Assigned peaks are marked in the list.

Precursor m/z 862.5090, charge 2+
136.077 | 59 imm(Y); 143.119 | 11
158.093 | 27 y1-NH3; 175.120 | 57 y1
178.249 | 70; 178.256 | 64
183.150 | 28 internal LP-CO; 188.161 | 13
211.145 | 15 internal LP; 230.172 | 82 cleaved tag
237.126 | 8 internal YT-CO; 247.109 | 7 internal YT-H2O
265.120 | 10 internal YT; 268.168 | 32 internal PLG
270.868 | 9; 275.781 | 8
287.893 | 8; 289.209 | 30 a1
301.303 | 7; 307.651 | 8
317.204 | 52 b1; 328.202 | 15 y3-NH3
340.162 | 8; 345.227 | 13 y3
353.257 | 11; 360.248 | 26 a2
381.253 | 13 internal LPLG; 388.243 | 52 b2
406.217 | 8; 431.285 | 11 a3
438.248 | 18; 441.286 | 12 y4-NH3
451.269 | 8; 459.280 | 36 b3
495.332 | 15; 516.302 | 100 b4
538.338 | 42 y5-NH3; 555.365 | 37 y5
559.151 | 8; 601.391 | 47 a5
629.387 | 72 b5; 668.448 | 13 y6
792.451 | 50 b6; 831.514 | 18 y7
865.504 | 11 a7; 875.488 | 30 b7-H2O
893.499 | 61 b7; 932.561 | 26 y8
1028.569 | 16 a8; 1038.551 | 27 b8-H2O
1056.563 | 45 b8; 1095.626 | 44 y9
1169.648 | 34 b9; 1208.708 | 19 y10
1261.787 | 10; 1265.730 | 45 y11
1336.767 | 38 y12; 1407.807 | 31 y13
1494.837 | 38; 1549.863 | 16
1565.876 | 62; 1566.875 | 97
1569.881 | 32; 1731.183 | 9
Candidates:
  (tmt)-SAAGIYTYLPLGLR - 0.99
Modified residues: a TMT 6/10/11-plex tag on the N-terminus
Share of listed intensity explained: 72%
Bonds covered: 11 of 13
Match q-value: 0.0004
From protein: Proline--tRNA ligase (proS, B8FR28)
Protein positions: 35-48
Species: Desulfitobacterium hafniense
Stretches of unproven order: P10-L11, G12-L13

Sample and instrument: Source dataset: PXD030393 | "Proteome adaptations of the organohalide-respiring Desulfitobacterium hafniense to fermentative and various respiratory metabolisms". Sampled organism(s): Desulfitobacterium hafniense DCB-2. Sample details: strain: DCB-2; material: cells; extract: OFF-Gel peptide fraction; fraction: 12. Proteolytic enzyme: trypsin. The peptide ions were fragmented by HCD; the mass spectrometer was Orbitrap Fusion Lumos.